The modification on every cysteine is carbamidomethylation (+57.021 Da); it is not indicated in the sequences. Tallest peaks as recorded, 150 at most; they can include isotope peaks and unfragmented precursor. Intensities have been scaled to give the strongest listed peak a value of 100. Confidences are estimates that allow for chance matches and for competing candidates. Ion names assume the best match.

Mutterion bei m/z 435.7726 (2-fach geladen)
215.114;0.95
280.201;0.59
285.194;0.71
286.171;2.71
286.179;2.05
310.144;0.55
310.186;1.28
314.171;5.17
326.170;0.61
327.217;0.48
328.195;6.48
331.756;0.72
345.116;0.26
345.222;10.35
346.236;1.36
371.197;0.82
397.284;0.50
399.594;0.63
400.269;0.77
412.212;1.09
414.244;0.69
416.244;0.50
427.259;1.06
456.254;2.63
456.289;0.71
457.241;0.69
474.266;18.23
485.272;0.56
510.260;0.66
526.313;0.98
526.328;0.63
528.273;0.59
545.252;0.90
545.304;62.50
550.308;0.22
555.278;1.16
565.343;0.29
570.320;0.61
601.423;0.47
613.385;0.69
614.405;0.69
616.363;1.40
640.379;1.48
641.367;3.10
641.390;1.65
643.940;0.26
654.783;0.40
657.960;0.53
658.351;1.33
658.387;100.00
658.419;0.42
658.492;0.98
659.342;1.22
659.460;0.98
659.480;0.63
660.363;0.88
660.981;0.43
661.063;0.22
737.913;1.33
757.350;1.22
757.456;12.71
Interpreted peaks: y3 at 345.222, y4 at 474.266, y5 at 545.304, y6 at 658.387, y7 at 757.456, b4 at 397.284, b5 at 526.328, y2-NH3 at 215.114, y3-NH3 at 328.195, y4-H2O at 456.254, y4-NH3 at 457.241, y5-NH3 at 528.273, y6-H2O at 640.379, p-NH3++ at 427.259, int LAE at 314.171
Putative peptide: LVLAEIGR
How sure: 99%
Molecular formula: C39H71N11O11
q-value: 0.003
From protein: Trigger factor (tig, B8GX17)
Location: 361-368
Taxon: Caulobacter vibrioides
Cleavage: one end was not made by the enzyme

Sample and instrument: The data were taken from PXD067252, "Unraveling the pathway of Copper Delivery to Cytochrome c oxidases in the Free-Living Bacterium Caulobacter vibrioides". Sample origin: Caulobacter vibrioides NA1000. The sample: strain: NA1000; material: whole cells. Protease for the digest: trypsin. The instrument used was timsTOF Pro.